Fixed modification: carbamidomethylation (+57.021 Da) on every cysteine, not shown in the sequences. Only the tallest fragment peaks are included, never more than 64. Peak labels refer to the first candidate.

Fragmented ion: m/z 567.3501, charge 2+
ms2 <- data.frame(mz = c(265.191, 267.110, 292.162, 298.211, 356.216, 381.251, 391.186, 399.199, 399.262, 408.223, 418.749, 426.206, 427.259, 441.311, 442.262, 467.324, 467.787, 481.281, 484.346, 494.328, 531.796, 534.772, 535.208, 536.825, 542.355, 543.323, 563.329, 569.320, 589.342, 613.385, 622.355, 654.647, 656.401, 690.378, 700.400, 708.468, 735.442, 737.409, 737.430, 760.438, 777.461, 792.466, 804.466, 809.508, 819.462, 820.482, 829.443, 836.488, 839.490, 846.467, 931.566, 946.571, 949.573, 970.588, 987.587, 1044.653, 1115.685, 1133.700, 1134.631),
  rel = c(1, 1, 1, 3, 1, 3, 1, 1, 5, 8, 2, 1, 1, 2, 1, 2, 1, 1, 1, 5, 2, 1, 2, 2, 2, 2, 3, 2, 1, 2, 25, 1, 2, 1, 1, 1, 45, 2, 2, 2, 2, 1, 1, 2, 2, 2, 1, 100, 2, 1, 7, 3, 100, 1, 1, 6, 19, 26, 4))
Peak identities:
* 836.488 = y6
* 949.573 = y7
* 735.442 = y5
* 1133.700 = parent
* 622.355 = y4
* 408.223 = y3
* 931.566 = y7-H2O
* 1044.653 = y8-H2O
* 399.262 = b4
* 494.328 = b5-H2O
* 381.251 = b4-H2O
* 298.211 = b3
* 819.462 = y6-NH3
* 418.749 = y6++
* 542.355 = int(LTLK[+86.0368])
* 987.587 = b8
* 708.468 = b6-H2O
First choice: ALLTLK[+86.0368]NFK
ID confidence: 0.90
Lower-ranked matches: none
Mods: hydroxyisobutyrylation on K6
Calculated monoisotopic mass: 1132.6856 Da
Bonds covered: 6 of 8
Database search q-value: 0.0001
Protein: GPI inositol-deacylase (Pgap1, Q3UUQ7)
Location: 182-190
Residues whose order the peaks leave open: A1-L2, N7-F8

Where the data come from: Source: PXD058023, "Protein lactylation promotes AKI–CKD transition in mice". Source species: Mus musculus. Recorded for this sample: material: kidney. Protease for the digest: trypsin. Data were collected on timsTOF Pro. Fragment peaks have been charge-reduced to 1+ wherever their charge could be determined.